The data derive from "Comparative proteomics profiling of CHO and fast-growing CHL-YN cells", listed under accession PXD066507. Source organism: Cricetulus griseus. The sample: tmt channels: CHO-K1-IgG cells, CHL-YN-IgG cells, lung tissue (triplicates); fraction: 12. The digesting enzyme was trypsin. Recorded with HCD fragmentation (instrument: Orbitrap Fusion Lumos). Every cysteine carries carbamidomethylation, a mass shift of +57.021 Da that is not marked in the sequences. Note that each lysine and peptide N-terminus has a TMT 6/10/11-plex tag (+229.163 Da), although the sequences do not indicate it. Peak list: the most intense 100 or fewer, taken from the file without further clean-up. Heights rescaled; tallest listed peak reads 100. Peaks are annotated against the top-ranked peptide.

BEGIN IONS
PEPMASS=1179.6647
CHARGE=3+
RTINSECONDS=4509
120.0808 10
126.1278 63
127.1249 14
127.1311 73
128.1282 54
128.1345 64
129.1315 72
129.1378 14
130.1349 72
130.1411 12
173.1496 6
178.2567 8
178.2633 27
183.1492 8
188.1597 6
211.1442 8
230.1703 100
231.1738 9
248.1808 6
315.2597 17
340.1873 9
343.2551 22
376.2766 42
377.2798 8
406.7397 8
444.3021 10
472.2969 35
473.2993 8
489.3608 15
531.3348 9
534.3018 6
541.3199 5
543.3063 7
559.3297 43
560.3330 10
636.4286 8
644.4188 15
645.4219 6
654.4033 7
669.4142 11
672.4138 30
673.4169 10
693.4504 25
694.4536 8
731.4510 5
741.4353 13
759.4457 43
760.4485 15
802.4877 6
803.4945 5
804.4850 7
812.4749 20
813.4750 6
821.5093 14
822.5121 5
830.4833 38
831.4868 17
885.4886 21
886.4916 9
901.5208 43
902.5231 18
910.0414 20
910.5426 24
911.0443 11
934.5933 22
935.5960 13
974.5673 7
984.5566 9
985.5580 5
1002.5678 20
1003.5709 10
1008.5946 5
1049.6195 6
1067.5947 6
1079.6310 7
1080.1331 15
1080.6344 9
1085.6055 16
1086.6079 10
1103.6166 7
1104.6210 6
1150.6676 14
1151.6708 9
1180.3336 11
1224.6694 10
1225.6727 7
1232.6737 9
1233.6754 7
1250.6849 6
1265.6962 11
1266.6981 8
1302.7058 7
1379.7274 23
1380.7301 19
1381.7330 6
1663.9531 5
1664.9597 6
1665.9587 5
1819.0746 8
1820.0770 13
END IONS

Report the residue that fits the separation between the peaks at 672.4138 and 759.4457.
A gap of 87.0319 fits serine (S), residue mass 87.0320.

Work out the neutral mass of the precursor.
First m/z − 1.00728, then × 3: 3535.972 Da.

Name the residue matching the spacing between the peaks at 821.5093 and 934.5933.
Here the gap is 113.0840, a match for leucine or isoleucine (L/I) with its residue mass of 113.0841.

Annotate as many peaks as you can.
mz,ion
230.1703,tag ion
127.1311,reporter
130.1349,reporter
129.1315,reporter
128.1345,reporter
126.1278,reporter
128.1282,reporter
759.4457,b5+
559.3297,b3+
901.5208,b7+
376.2766,y1+
830.4833,b6+
472.2969,b2+
672.4138,b4+
693.4504,y4+
910.5426,y12++ isotope
1379.7274,b11+
343.2551,b1+
934.5933,y6+
885.4886,internal PVKDTD
910.0414,y12++
812.4749,b6-H2O+
1002.5678,b8+
1380.7301,b11+ isotope
902.5231,b7+ isotope
315.2597,a1+
831.4868,b6+ isotope
1085.6055,b9-H2O+
489.3608,y2+
644.4188,a4+
1080.1331,y15++ isotope
760.4485,b5+ isotope
129.1378,reporter
127.1249,reporter
1150.6676,y8+
821.5093,y5+
935.5960,y6+ isotope
1820.0770,y12+ isotope
741.4353,b5-H2O+
130.1411,reporter
1265.6962,y9+
669.4142,internal PVKD
911.0443,y12++ 2nd isotope
444.3021,a2+
1086.6079,b9-H2O+ isotope
673.4169,b4+ isotope
1003.5709,b8+ isotope
120.0808,immonium F
560.3330,b3+ isotope
886.4916,internal PVKDTD isotope
1232.6737,b10-H2O+
984.5566,b8-H2O+
340.1873,internal EPL
231.1738,tag ion isotope
1151.6708,y8+ isotope
1080.6344,y15++ 2nd isotope
531.3348,a3+
183.1492,internal PL-CO
636.4286,y3+
694.4536,y4+ isotope
1819.0746,y12+
377.2798,y1+ isotope
1266.6981,y9+ isotope
211.1442,internal PL
473.2993,b2+ isotope
1103.6166,b9+
1079.6310,y15++
1233.6754,b10-H2O+ isotope
654.4033,b4-H2O+
804.4850,y5-NH3+
974.5673,y13++
1104.6210,b9+ isotope
802.4877,a6+
1381.7330,b11+ 2nd isotope
1250.6849,b10+
813.4750,b6-H2O+ isotope
1049.6195,y7+
645.4219,a4+ isotope
803.4945,a6+ isotope
731.4510,a5+
822.5121,y5+ isotope
541.3199,b3-H2O+
985.5580,b8-H2O+ isotope

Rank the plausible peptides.
LESLSAATTFEPLEPVKDTDIQGFLK (confidence 99%)

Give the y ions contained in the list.
y1, y2, y3, y4, y5, y6, y7, y8, y9, y12, y13 and y15.

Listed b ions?
b1, b2, b3, b4, b5, b6, b7, b8, b9, b10 and b11.